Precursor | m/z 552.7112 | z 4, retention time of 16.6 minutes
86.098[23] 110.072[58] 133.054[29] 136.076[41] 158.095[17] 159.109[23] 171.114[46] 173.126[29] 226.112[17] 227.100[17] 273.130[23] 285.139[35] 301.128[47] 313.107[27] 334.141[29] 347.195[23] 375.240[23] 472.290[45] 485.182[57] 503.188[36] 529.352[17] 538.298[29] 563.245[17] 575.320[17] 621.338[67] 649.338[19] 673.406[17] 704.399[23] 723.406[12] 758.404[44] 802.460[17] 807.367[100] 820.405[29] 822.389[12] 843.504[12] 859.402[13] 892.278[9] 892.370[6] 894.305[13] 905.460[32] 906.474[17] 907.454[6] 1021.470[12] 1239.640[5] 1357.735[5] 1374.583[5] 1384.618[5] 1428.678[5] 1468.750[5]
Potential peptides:
  HYDSDC[Carbamidomethyl]DC[Carbamidomethyl]ADFHM[Oxidation]YLSR 0.90
Theoretical neutral mass: 2206.8143 Da; Error: +0.6 ppm; Intensity explained: 41%; Backbone bonds with an ion: 5 of 16; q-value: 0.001; Protein: Gamma-crystallin S (CRYGS, P06504); Species: Bos taurus; Order not shown by the fragments: H1-Y2, D3-S4, D5-F11, H12-M13, L15-R17
Identified fragments:
m/z 86.098: imm L/I
m/z 110.072: imm H
m/z 136.076: imm Y
m/z 158.095: y1-17
m/z 273.130: a2
m/z 301.128: b2
m/z 334.141: int ADF
m/z 375.240: y3
m/z 485.182: b4-18
m/z 503.188: b4
m/z 538.298: y4
m/z 621.338: y5-64
m/z 822.389: y6
m/z 905.460: y7-64

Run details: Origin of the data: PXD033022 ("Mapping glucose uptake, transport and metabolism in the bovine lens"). Biological source: Bos taurus. The proteins underwent trypsin digestion. Spectra from TripleTOF 5600.